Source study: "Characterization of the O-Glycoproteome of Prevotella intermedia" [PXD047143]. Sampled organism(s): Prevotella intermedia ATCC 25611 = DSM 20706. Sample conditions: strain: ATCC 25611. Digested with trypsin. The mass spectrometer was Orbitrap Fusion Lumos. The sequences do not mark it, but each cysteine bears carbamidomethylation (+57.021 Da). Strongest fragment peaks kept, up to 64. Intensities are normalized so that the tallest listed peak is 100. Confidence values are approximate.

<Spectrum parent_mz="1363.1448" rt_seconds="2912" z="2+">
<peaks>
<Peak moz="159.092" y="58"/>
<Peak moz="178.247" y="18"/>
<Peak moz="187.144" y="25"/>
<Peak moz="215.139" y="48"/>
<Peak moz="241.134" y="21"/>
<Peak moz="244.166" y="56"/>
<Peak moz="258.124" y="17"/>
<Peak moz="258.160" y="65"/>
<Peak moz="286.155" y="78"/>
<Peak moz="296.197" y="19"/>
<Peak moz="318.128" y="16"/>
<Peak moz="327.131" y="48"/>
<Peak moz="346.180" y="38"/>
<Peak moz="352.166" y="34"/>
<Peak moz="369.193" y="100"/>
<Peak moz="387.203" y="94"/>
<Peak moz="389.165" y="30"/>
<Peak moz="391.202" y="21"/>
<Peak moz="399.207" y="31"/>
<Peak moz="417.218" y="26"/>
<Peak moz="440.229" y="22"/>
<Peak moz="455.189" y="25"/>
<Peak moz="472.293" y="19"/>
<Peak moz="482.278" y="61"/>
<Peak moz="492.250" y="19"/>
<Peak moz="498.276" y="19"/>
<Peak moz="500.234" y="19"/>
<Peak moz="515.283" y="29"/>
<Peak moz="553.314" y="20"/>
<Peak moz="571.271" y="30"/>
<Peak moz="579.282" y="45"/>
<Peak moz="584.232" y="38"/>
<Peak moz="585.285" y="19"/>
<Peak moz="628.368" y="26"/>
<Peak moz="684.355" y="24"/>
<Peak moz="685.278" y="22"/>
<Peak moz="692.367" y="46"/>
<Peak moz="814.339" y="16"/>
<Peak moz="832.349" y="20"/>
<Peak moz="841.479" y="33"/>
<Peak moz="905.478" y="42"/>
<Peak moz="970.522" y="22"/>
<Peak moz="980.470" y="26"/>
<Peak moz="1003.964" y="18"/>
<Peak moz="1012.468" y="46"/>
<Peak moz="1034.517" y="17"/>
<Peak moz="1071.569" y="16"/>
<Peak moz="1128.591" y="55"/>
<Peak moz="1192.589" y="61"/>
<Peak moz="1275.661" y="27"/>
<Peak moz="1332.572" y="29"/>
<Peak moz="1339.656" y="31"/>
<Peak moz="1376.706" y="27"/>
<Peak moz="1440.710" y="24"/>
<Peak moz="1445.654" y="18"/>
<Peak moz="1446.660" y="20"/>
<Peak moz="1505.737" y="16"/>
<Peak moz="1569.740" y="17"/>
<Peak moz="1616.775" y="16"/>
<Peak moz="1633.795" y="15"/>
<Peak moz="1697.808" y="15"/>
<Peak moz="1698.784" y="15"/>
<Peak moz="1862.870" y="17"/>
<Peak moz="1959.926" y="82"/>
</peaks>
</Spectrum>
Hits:
- WVTIMAPGGDQETFGTEGGVLSTM[+15.9949]PK (prob. 99%)
Modified residues: oxidation on M24; Precursor mass error: -0.9 ppm; Explained intensity: 75%; Neutral mass: 2724.275 Da; Order taken from the database: W1-V2, I4-A6, P7-D10, G15-T16, G18-V20, P25-K26
Identified fragments: imm W 159.09; int TI-CO 187.14; int TI 215.14; y2 244.17; a2 258.16; b2 286.16; int PGGD 327.13; int TIM 346.18; b3-H2O 369.19; b3 387.20; y3 391.20; int TIMA 417.22; int PGGDQ 455.19; b4-H2O 482.28; y4 492.25; y5-CH4SO 515.28; y5 579.28; int PGGDQE 584.23; y6-CH4SO 628.37; b6-H2O 684.36; y6 692.37; y9-CH4SO 841.48; y9 905.48; y10-CH4SO 970.52; y20-CH4SO²⁺ 980.47; y20-NH3²⁺ 1003.96; y20²⁺ 1012.47; y10 1034.52; y11-CH4SO 1071.57; y12-CH4SO 1128.59; y12 1192.59; y13-CH4SO 1275.66; y13 1339.66; y14-CH4SO 1376.71; y14 1440.71; y15 1569.74; y16 1697.81; y19-CH4SO 1862.87; y20-CH4SO 1959.93